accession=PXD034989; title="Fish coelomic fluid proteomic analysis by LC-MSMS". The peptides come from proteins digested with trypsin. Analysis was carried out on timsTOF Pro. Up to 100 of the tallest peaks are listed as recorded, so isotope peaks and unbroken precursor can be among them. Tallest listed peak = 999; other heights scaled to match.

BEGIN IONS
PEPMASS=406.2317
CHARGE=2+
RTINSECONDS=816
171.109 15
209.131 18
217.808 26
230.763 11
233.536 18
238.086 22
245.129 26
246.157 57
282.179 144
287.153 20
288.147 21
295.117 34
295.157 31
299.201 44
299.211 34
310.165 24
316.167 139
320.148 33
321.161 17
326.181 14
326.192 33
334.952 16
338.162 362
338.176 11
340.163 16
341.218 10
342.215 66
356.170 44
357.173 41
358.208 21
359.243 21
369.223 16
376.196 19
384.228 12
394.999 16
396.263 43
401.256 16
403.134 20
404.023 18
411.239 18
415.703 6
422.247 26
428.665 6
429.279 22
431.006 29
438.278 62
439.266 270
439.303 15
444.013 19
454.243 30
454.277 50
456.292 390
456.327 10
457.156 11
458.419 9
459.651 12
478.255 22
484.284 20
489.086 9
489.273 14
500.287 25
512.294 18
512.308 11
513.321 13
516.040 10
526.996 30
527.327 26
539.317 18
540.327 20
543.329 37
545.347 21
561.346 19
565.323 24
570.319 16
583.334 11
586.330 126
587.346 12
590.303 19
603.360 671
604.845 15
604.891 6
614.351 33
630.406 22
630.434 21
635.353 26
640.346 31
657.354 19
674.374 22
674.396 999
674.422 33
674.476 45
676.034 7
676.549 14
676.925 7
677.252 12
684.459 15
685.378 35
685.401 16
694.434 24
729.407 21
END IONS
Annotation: y2 (246.157), y3 (359.243), y4 (456.292), y5 (603.360), y6 (674.396), b3 (356.170), y3-NH3 (342.215), y4-NH3 (439.266), y5-NH3 (586.330), b3-H2O (338.162), int FP (245.129), int PIA (282.179), int AFP (316.167)
First choice: HAFPIAR
Assignment confidence: 99%
Could also be: -
Modifications: none
Theoretical neutral mass: 810.4501 Da
Precursor error: -1.5 ppm
Cleavages seen: 5 of 6
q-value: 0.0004
Protein: Hemopexin (hpxb, A0A674EBN8)
Precursor neutral mass: 810.449 Da
Order taken from the database: A6-R7